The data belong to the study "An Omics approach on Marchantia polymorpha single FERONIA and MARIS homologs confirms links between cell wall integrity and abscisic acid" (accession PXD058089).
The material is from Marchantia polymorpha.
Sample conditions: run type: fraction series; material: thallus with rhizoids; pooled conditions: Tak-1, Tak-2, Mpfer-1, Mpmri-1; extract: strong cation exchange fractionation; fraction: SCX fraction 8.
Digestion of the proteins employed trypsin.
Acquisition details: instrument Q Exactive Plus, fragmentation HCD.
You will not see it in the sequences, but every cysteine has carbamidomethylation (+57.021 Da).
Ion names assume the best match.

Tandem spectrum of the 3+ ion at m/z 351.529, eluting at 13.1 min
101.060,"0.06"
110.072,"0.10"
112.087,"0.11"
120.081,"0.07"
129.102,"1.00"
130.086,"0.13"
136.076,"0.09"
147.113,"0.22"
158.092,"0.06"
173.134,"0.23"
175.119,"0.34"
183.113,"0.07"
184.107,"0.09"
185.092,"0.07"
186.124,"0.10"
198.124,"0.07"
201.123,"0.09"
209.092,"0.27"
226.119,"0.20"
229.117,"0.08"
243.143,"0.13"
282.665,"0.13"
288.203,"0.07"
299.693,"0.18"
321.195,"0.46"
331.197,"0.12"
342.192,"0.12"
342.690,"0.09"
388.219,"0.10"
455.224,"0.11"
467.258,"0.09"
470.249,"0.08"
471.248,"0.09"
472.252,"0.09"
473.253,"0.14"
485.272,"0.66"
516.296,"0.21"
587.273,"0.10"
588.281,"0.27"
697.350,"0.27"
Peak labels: 147.11 y1 | 331.20 y3 | 388.22 y4 | 485.27 y5 | 243.14 y5(2+) | 697.35 y7 | 470.25 y9(2+) | 129.10 y1-18 | 130.09 y1-17 | 467.26 y5-18 | 455.22 NKPD internal
Peptide candidates:
  INKPDPGPSK: 0.99
Calculated monoisotopic mass: 1051.5662 Da
Cleavages seen: 6 of 9
Neutral mass: 1051.565 Da
Order taken from the database: N2-K3, P4-D5, P8-S9